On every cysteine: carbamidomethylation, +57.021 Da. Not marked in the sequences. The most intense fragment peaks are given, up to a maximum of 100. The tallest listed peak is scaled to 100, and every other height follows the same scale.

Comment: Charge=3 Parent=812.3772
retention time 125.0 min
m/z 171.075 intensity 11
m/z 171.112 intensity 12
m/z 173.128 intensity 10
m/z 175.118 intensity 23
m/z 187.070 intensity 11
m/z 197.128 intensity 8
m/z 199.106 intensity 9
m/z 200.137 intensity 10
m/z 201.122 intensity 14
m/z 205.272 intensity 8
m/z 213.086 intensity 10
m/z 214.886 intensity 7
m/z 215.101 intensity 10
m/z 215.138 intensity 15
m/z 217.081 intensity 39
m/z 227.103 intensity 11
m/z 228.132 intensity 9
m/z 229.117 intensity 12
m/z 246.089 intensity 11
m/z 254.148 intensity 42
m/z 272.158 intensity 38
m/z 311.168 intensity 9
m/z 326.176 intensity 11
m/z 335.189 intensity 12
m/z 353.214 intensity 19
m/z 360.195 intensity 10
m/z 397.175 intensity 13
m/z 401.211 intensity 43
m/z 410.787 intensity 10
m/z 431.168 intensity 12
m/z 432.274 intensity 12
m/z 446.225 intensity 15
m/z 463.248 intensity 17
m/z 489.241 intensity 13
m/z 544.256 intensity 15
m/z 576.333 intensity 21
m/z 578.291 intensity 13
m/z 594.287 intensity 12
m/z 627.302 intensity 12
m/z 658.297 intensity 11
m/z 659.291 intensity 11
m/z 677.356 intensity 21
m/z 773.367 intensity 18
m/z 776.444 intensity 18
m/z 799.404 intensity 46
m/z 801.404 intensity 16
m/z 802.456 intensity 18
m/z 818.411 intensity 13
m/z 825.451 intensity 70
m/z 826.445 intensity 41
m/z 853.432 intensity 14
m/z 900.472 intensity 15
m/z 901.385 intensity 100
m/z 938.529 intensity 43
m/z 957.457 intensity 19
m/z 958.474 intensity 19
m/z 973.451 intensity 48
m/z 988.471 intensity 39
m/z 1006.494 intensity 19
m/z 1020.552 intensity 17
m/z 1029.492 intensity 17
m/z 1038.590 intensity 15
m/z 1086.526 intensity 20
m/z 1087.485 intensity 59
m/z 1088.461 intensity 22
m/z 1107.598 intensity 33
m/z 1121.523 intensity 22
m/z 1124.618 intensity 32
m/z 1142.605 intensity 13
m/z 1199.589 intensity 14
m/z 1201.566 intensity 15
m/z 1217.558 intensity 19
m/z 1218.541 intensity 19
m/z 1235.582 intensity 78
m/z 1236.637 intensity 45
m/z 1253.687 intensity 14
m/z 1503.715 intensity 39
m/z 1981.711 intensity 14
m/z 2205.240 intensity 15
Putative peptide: KADDDLENWLNDDDSLIQTSK
Conf.: 99%
Modified residues: none
Theoretical neutral mass: 2434.1136 Da
Precursor mass error: -1.6 ppm
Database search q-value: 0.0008
Protein match: ADP-ribosylation factor GTPase-activating protein 1 (MEDL_34592, A0A8S3SWH1)
Protein positions: 395-415
Organism: Mytilus edulis
Fragment assignments: {"200.137": "b2", "335.189": "y3", "446.225": "y4-NH3", "463.248": "y4", "576.333": "y5", "658.297": "b6", "776.444": "y7", "901.385": "b8", "988.471": "y9-H2O", "1006.494": "y9", "1121.523": "y10", "1217.558": "y11-H2O", "1218.541": "y11-NH3", "1235.582": "y11"}

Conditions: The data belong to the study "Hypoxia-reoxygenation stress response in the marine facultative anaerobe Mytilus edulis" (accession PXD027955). Organism of origin: Mytilus edulis. The sample: material: digestive gland mitochondria; extract: phosphoprotein enrichment; treatment: hypoxia-reoxygenation (10 min anoxia, 15 min reoxygenation). For digestion, trypsin was used. The instrument used was Q Exactive.